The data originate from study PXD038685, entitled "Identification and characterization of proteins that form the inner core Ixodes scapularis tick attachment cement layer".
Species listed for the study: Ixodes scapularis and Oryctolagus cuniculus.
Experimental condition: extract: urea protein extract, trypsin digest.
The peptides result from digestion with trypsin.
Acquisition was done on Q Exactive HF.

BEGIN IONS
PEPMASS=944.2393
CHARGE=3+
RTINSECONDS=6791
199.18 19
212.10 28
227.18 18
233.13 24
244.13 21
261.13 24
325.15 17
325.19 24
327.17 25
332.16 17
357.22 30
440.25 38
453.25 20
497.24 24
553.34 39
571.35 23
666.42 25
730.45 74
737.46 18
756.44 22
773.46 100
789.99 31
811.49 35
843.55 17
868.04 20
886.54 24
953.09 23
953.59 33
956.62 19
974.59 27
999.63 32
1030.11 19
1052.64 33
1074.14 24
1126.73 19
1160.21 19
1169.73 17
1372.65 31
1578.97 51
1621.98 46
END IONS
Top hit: LLSGVTIAQGGVLPNIQAVLLPK[Carbamyl]KTEK
Posterior probability: 20%
Runners-up: LLSGVTIAQGGVLPNIQAVLLPKK[Carbamyl]TEK (15%)
Observed mass: 2829.696 Da
Peaks accounted for (top candidate): 199.18 -> a2 | 212.10 -> internal PN | 227.18 -> b2 | 244.13 -> internal SGV | 325.19 -> internal LPN | 357.22 -> internal LSGV | 453.25 -> internal PNIQ | 553.34 -> b6-H2O | 571.35 -> b6 | 666.42 -> b7-H2O | 737.46 -> b8-H2O | 773.46 -> y6 | 811.49 -> y14++ | 868.04 -> y15++ | 886.54 -> y7 | 974.59 -> y18++ | 999.63 -> y8 | 1030.11 -> y19-NH3++ | 1074.14 -> y20++ | 1169.73 -> y10 | 1621.98 -> y14